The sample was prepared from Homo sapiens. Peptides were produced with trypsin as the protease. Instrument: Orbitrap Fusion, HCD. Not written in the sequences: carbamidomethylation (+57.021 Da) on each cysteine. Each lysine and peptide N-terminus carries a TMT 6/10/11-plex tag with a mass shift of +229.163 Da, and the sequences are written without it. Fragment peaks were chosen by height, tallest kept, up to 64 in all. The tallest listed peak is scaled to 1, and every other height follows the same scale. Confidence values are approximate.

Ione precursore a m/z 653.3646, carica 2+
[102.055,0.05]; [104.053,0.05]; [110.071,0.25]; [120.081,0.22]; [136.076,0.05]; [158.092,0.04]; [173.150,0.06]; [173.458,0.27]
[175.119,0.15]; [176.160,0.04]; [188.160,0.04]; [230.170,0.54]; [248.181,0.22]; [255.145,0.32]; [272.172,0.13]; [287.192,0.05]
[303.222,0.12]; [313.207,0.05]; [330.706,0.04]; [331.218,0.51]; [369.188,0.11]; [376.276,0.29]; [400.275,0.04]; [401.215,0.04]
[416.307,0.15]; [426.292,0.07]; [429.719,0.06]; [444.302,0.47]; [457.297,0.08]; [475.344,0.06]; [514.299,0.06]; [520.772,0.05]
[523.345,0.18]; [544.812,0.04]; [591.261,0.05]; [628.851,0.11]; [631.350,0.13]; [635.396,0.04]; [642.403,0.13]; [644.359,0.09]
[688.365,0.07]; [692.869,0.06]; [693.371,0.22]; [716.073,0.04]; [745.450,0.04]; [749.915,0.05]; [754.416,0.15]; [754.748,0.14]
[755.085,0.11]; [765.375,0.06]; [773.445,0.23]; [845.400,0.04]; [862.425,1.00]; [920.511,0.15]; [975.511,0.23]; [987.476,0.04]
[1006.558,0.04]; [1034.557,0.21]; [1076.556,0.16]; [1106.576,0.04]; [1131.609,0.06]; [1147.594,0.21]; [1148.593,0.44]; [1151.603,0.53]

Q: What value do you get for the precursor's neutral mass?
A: Multiplying (m/z − 1.00728) by 2 gives a neutral mass of 1304.715 Da.

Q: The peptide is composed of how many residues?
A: Number of residues: 9.

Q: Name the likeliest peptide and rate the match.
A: TIPTMFNPR, 99%

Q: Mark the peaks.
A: 104.053 (imm M) | 120.081 (imm F) | 158.092 (y(1)-NH3) | 175.119 (y(1)) | 230.170 (cleaved tag) | 255.145 (y(2)-NH3) | 272.172 (y(2)) | 303.222 (a(1)) | 331.218 (b(1)) | 369.188 (y(3)-NH3) | 416.307 (a(2)) | 426.292 (b(2)-H2O) | 444.302 (b(2)) | 523.345 (b(3)-H2O) | 591.261 (int PTMFN) | 642.403 (b(4)) | 644.359 (p-H2O++) | 745.450 (a(5)) | 765.375 (y(6)) | 773.445 (b(5)) | 845.400 (y(7)-NH3) | 862.425 (y(7)) | 920.511 (b(6)) | 975.511 (y(8)) | 1006.558 (a(7)) | 1034.557 (b(7)) | 1131.609 (b(8))

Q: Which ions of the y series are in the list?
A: y1, y2, y6, y7 and y8.

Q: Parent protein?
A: Kelch-like protein 10 (KLHL10, Q6JEL2), residues 509 to 517.

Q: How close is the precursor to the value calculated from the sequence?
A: The expected m/z is 653.3630, making the error +2.5 ppm.